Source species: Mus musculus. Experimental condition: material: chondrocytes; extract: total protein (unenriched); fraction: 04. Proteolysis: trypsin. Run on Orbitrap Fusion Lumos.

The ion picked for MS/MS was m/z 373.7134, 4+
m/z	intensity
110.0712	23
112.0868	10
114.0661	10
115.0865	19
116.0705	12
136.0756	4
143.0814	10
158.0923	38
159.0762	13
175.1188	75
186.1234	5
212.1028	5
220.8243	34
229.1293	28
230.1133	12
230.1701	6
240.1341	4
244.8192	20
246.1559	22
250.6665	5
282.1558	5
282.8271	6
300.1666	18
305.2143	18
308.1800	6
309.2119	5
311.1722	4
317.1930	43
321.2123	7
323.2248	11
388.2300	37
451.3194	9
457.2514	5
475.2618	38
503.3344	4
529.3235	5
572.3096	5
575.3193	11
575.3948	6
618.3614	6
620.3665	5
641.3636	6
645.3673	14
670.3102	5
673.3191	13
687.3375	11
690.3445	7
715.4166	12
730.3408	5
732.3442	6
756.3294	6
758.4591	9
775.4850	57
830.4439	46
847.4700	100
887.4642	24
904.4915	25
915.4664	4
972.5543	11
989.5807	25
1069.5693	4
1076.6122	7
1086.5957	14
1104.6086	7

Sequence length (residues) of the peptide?
11 residues in total.

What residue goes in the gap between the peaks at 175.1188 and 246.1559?
The gap equals 71.0371 and corresponds to alanine (A), which has a residue mass of 71.0371.

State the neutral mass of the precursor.
Subtract 1.00728 from the m/z and multiply the result by 4: 1490.824 Da.

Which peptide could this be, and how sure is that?
[TMTpro]-RRDDGLSAAAR
ID confidence: 99%

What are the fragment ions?
y1 175.12; y2 246.16; y3 317.19; y4 388.23; y5 475.26; y7 645.37; b2^2 309.21; b3^3 244.82; b4 847.47; b5 904.49; b7 1104.61; y1-NH3 158.09; y2-NH3 229.13; y3-NH3 300.17; y5-H2O 457.25; b3-NH3 715.42; b4-NH3 830.44; b5-NH3 887.46; b7-H2O 1086.60; a7 1076.61; internal AA-CO 115.09; internal AA 143.08; internal SA 159.08; internal SAA-H2O 212.10; internal SAA 230.11; Imm-R-NH3 112.09; intact tag 305.21

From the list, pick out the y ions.
y1, y2, y3, y4, y5 and y7.